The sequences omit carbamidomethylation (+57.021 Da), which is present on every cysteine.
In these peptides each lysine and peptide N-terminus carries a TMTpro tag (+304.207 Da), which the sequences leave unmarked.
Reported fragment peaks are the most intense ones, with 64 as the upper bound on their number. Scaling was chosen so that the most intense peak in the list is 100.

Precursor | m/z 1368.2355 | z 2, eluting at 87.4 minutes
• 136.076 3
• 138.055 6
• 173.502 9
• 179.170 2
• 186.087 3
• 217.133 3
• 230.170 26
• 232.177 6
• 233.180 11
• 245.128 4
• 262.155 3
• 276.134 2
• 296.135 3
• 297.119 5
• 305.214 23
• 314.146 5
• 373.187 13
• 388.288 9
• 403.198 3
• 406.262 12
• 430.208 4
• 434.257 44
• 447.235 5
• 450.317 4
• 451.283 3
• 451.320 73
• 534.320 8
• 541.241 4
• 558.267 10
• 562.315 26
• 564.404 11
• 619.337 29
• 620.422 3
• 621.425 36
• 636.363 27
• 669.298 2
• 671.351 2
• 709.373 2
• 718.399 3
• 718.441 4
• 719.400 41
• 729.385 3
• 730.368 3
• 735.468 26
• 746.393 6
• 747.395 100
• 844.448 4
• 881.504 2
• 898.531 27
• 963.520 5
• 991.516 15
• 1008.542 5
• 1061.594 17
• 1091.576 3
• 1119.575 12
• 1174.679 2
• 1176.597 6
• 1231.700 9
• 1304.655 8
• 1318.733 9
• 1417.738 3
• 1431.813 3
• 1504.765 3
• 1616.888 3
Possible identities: {"EQGQPFQGQLSGLYYNGLK": "99%"}
Calculated mass: 2734.4576 Da; Explained intensity: 81%; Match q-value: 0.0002; From protein: Neurexin-1 (Nrxn1, Q63372); Position in protein: 1311-1329; Taxon: Rattus norvegicus; Observed mass: 2734.456 Da; Stretches of unproven order: none
Peak annotations:
• 136.076 3 = immonium Y
• 138.055 6 = ?
• 173.502 9 = ?
• 179.170 2 = ?
• 186.087 3 = internal-QG
• 217.133 3 = internal-PF-28
• 230.170 26 = ?
• 232.177 6 = ?
• 233.180 11 = ?
• 245.128 4 = internal-PF
• 262.155 3 = ?
• 276.134 2 = internal-FQ
• 296.135 3 = ?
• 297.119 5 = ?
• 305.214 23 = tag ion
• 314.146 5 = internal-QGQ
• 373.187 13 = internal-QPF
• 388.288 9 = ?
• 403.198 3 = ?
• 406.262 12 = a1
• 430.208 4 = internal-GQPF
• 434.257 44 = b1
• 447.235 5 = ?
• 450.317 4 = ?
• 451.283 3 = ?
• 451.320 73 = y1
• 534.320 8 = a2
• 541.241 4 = ?
• 558.267 10 = internal-PFQGQ
• 562.315 26 = b2
• 564.404 11 = y2
• 619.337 29 = b3
• 620.422 3 = ?
• 621.425 36 = y3
• 636.363 27 = ?
• 669.298 2 = ?
• 671.351 2 = internal-PFQGQL
• 709.373 2 = ?
• 718.399 3 = ?
• 718.441 4 = y4-17
• 719.400 41 = a4
• 729.385 3 = b4-18
• 730.368 3 = b4-17
• 735.468 26 = y4
• 746.393 6 = ?
• 747.395 100 = b4
• 844.448 4 = b5
• 881.504 2 = y5-17
• 898.531 27 = y5
• 963.520 5 = a6
• 991.516 15 = b6
• 1008.542 5 = ?
• 1061.594 17 = y6
• 1091.576 3 = a7
• 1119.575 12 = b7
• 1174.679 2 = y7
• 1176.597 6 = b8
• 1231.700 9 = y8
• 1304.655 8 = b9
• 1318.733 9 = y9
• 1417.738 3 = b10
• 1431.813 3 = y10
• 1504.765 3 = b11
• 1616.888 3 = y12

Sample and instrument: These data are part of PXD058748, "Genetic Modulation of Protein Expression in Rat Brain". The analysed material came from Rattus norvegicus. The enzyme used for digestion was trypsin. The instrument was Orbitrap Fusion, and the fragmentation method was HCD.